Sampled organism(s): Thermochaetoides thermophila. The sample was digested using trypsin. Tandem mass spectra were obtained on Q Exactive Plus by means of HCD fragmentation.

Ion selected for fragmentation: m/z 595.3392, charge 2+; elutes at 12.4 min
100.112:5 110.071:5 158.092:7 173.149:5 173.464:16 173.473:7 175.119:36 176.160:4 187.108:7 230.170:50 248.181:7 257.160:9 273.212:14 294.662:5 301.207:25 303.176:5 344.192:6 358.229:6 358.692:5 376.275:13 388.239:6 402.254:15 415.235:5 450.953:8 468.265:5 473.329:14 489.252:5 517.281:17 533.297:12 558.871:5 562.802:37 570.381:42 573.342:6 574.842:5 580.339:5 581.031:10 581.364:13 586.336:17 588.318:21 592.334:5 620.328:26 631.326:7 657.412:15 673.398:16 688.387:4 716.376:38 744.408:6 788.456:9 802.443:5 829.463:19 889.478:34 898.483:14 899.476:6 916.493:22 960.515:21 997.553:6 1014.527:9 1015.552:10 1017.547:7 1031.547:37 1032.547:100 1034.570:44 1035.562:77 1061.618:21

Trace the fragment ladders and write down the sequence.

Precursor neutral mass is 1188.664 Da (m/z 595.3392, charge state 2+).

y-ion ladder, read starting at the C-terminus, from H2O plus a proton (19.018):
y1 175.119: +156.101 = R
y? 673.398: +498.279 = a gap of unknown composition
y? 802.443: +129.045 = E
y? 889.478: +87.035 = S
Step from the last y ion to MH+: 300.19 = A with the terminal +229.16

b ladder from the N-terminus, baseline proton = 1.007:
b1 301.207: +300.200 = A with the terminal +229.16
b2 388.239: +87.032 = S
b3 517.281: +129.042 = E
b4 588.318: +71.037 = A
b5 716.376: +128.058 = Q
b6 829.463: +113.087 = L/I
b7 916.493: +87.030 = S
b8 1015.552: +99.059 = V
The last b ion falls 156.11 short of MH+ minus water, which corresponds to R

The peptide assignment is [+229.1629]-ASEAQLSVR, for which the calculated mass is 1188.667 Da. Telling L from I takes more than these masses.

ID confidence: very strong
Marked peaks:
y1-NH3 158.092
y1 175.119
intact tag 230.170
y2-NH3 257.160
a1 273.212
b1 301.207
y3-NH3 344.192
b2 388.239
b3 517.281
prec-H2O++ 586.336
b4 588.318
y6 673.398
b5 716.376
y7 802.443
b6 829.463
y8 889.478
b7-H2O 898.483
b7 916.493
b8-H2O 997.553
b8 1015.552
Further peaks fit a co-eluting peptide: [+229.1629]-ATMSPPK[+229.1629]/2 at m/z 595.35, with y1 376.275, b2 402.254, y2 473.329, b3 533.297, y3 570.381, b4 620.328, y4 657.412, y5 788.456